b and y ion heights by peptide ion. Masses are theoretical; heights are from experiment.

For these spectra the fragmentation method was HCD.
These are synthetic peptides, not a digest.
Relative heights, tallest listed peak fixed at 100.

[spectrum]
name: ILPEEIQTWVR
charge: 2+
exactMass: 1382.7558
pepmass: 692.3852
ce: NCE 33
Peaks
175.119 <26%> (y1),
227.175 <25%> (b2),
274.187 <7%> (y2),
324.228 <6%> (b3),
460.267 <9%> (y3),
561.314 <21%> (y4),
579.301 <100%> (y9²⁺),
582.313 <2%> (b5),
635.843 <5%> (y10²⁺),
689.373 <35%> (y5),
802.457 <23%> (y6),
931.500 <44%> (y7),
1060.542 <21%> (y8),
1157.595 <44%> (y9)

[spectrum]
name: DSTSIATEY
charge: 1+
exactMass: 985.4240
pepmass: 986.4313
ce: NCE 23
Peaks
304.114 <8%> (b3),
311.124 <15%> (y2),
391.146 <27%> (b4),
412.171 <19%> (y3),
483.209 <41%> (y4),
504.230 <55%> (b5),
575.267 <100%> (b6),
596.293 <25%> (y5),
676.315 <65%> (b7),
683.325 <10%> (y6),
784.372 <7%> (y7),
805.357 <74%> (b8)

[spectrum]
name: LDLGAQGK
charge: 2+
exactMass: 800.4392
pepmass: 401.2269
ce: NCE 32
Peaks
147.113 <12%> (y1),
204.134 <39%> (y2),
229.118 <59%> (b2),
287.171 <3%> (y6²⁺),
332.193 <27%> (y3),
403.230 <22%> (y4),
460.251 <100%> (y5),
573.336 <90%> (y6),
688.362 <69%> (y7)

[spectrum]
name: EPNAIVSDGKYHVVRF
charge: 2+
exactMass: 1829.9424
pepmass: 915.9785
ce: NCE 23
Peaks
322.187 <18%> (y2),
412.183 <19%> (b4),
421.256 <9%> (y3),
520.324 <14%> (y4),
525.267 <38%> (b5),
624.335 <26%> (b6),
653.849 <7%> (y11²⁺),
657.383 <23%> (y5),
710.391 <8%> (y12²⁺),
711.367 <7%> (b7),
745.909 <11%> (y13²⁺),
802.931 <34%> (y14²⁺),
820.446 <24%> (y6),
826.394 <24%> (b8),
833.439 <40%> (b15²⁺),
851.457 <100%> (y15²⁺),
1005.563 <54%> (y8),
1120.590 <17%> (y9),
1174.574 <7%> (b11),
1207.622 <52%> (y10),
1306.690 <63%> (y11),
1311.633 <6%> (b12),
1419.774 <17%> (y12),
1509.770 <8%> (b14)

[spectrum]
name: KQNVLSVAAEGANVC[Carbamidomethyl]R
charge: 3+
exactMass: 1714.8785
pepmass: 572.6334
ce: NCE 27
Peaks
175.119 <7%> (y1),
257.161 <1%> (b2),
274.634 <2%> (y4²⁺),
292.182 <1%> (b5²⁺),
310.153 <2%> (y5²⁺),
335.150 <16%> (y2),
335.698 <5%> (b6²⁺),
338.663 <3%> (y6²⁺),
371.204 <1%> (b3),
385.232 <9%> (b7²⁺),
403.185 <5%> (y7²⁺),
420.751 <30%> (b8²⁺),
434.218 <12%> (y3),
438.703 <6%> (y8²⁺),
456.269 <10%> (b9²⁺),
470.272 <7%> (b4),
474.222 <3%> (y9²⁺),
520.790 <4%> (b10²⁺),
523.756 <1%> (y10²⁺),
548.261 <31%> (y4),
549.301 <5%> (b11²⁺),
583.356 <11%> (b5),
584.820 <1%> (b12²⁺),
619.298 <20%> (y5),
641.841 <1%> (b13²⁺),
670.388 <20%> (b6),
676.320 <100%> (y6),
691.375 <3%> (b14²⁺),
769.457 <37%> (b7),
805.362 <43%> (y7),
840.494 <30%> (b8),
876.399 <29%> (y8),
911.531 <18%> (b9),
947.436 <11%> (y9),
1040.573 <3%> (b10),
1046.505 <1%> (y10),
1097.595 <2%> (b11),
1133.537 <1%> (y11),
1168.632 <1%> (b12)

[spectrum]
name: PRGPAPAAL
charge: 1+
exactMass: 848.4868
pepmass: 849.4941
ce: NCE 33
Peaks
254.161 <98%> (b2),
311.183 <25%> (b3),
371.229 <100%> (y4),
479.272 <27%> (b5),
539.319 <18%> (y6),
596.340 <29%> (y7),
718.399 <28%> (b8),
752.441 <22%> (y8)

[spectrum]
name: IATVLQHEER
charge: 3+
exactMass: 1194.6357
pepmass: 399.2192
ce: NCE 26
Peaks
175.119 <13%> (y1),
185.128 <36%> (b2),
285.635 <13%> (y4²⁺),
286.176 <2%> (b3),
304.162 <25%> (y2),
349.664 <8%> (y5²⁺),
385.245 <6%> (b4),
406.206 <77%> (y6²⁺),
433.204 <22%> (y3),
455.741 <45%> (y7²⁺),
506.265 <94%> (y8²⁺),
541.783 <100%> (y9²⁺),
570.263 <75%> (y4),
698.322 <60%> (y5),
811.406 <74%> (y6),
910.474 <12%> (y7),
1011.522 <1%> (y8)

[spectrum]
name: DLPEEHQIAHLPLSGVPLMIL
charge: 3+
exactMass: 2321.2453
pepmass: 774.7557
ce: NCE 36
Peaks
132.102 <11%> (y1),
229.118 <6%> (b2),
245.186 <56%> (y2),
326.171 <2%> (b3),
376.226 <4%> (y3),
584.256 <1%> (b5),
585.781 <11%> (b10²⁺),
586.363 <8%> (y5),
642.323 <19%> (b11²⁺),
690.849 <5%> (b12²⁺),
721.315 <3%> (b6),
747.391 <10%> (b13²⁺),
790.907 <6%> (b14²⁺),
819.418 <52%> (b15²⁺),
849.374 <4%> (b7),
868.952 <100%> (b16²⁺),
917.478 <13%> (b17²⁺),
962.458 <4%> (b8),
974.020 <25%> (b18²⁺),
1033.495 <4%> (b9),
1039.541 <5%> (b19²⁺),
1170.554 <2%> (b10),
1283.638 <1%> (b11)

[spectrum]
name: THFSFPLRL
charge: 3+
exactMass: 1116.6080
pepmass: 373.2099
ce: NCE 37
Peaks
132.102 <8%> (y1),
239.114 <100%> (b2),
249.674 <11%> (y4²⁺),
288.203 <48%> (y2),
386.182 <42%> (b3),
401.287 <47%> (y3),
473.214 <8%> (b4),
498.340 <68%> (y4)

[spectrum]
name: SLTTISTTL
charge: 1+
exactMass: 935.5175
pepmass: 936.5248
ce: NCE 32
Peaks
201.123 <100%> (b2),
233.150 <23%> (y2),
302.171 <58%> (b3),
403.219 <65%> (b4),
603.335 <28%> (b6)

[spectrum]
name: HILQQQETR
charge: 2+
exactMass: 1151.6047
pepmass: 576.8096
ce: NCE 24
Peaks
175.119 <2%> (y1),
251.150 <70%> (b2),
276.167 <5%> (y2),
364.234 <9%> (b3),
395.196 <1%> (y6²⁺),
405.209 <2%> (y3),
492.293 <5%> (b4),
508.280 <5%> (y8²⁺),
533.268 <5%> (y4),
620.352 <3%> (b5),
661.326 <9%> (y5),
748.410 <1%> (b6),
789.385 <16%> (y6),
877.453 <4%> (b7),
902.469 <100%> (y7),
978.500 <2%> (b8),
1015.553 <15%> (y8)

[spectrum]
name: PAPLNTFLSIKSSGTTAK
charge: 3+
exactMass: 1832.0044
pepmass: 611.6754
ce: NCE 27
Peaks
147.113 <2%> (y1),
169.097 <24%> (b2),
218.150 <1%> (y2),
266.150 <1%> (b3),
319.198 <1%> (y3),
379.234 <1%> (b4),
390.217 <1%> (y8²⁺),
477.267 <1%> (y5),
490.275 <3%> (y10²⁺),
493.277 <1%> (b5),
546.817 <1%> (y11²⁺),
564.299 <1%> (y6),
594.325 <1%> (b6),
620.351 <2%> (y12²⁺),
651.331 <8%> (y7),
670.875 <3%> (y13²⁺),
727.896 <21%> (y14²⁺),
741.393 <1%> (b7),
779.426 <5%> (y8),
784.438 <11%> (y15²⁺),
832.965 <100%> (y16²⁺),
868.483 <13%> (y17²⁺),
892.510 <1%> (y9),
941.509 <1%> (b9),
979.542 <5%> (y10),
1092.626 <3%> (y11),
1239.694 <1%> (y12),
1340.742 <1%> (y13),
1454.785 <1%> (y14)

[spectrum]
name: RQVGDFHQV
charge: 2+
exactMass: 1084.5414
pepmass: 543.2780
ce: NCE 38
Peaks
118.086 <2%> (y1),
246.145 <4%> (y2),
285.167 <1%> (b2),
383.204 <3%> (y3),
420.709 <9%> (b7²⁺),
441.257 <3%> (b4),
484.738 <6%> (b8²⁺),
530.272 <1%> (y4),
556.284 <100%> (b5),
645.299 <1%> (y5),
703.352 <56%> (b6),
840.411 <17%> (b7)

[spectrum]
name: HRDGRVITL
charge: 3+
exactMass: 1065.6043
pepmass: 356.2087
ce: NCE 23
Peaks
132.102 <27%> (y1),
147.587 <1%> (b2²⁺),
205.101 <2%> (b3²⁺),
233.150 <10%> (y2),
294.167 <1%> (b2),
311.662 <8%> (b5²⁺),
361.196 <13%> (b6²⁺),
409.194 <1%> (b3),
417.738 <56%> (b7²⁺),
465.280 <3%> (y8²⁺),
468.262 <100%> (b8²⁺),
658.425 <1%> (y6),
773.452 <1%> (y7)